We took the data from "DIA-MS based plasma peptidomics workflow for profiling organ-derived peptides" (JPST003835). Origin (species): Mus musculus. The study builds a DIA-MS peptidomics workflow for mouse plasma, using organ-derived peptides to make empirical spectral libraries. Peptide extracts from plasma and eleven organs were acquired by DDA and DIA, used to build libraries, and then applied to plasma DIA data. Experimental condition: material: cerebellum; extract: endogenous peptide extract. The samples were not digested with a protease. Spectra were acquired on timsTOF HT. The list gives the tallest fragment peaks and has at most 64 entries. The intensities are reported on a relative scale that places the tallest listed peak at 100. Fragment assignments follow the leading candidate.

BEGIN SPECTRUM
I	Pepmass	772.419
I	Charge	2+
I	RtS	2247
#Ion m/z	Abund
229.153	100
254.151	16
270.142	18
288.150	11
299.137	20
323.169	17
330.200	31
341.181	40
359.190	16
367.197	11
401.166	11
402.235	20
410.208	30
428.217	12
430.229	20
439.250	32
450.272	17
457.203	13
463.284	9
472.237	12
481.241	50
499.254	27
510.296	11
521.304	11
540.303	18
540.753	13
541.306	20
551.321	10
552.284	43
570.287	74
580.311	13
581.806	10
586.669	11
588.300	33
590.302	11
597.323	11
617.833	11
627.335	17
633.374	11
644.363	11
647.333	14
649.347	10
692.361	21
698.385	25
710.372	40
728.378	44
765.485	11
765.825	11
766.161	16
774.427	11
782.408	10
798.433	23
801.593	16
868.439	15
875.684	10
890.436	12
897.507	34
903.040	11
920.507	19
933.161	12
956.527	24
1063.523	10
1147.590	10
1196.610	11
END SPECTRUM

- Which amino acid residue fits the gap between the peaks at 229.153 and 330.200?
  The spacing comes out at 101.047. That corresponds to threonine (T), residue mass 101.048.

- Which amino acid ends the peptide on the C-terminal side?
  Leucine or isoleucine (L/I)

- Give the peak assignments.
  {"y2": 229.153, "y3": 330.200, "y6": 647.333, "y9": 956.527, "b3": 288.150, "b4": 359.190, "b5": 430.229, "b7": 588.300, "b9": 798.433, "b10": 897.507, "y7-H2O": 728.378, "b3-H2O": 270.142, "b4-H2O": 341.181, "b6-H2O": 499.254, "b7-H2O": 570.287, "b13-H2O": 1196.610, "a5": 402.235, "internal PLVE": 439.250, "internal PLVET": 540.303, "internal PLVETS": 627.335}

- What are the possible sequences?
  {"SLSAASAPLVETSTPL": "confident"}

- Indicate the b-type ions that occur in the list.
  b3, b4, b5, b7, b9 and b10.

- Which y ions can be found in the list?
  y2, y3, y6 and y9.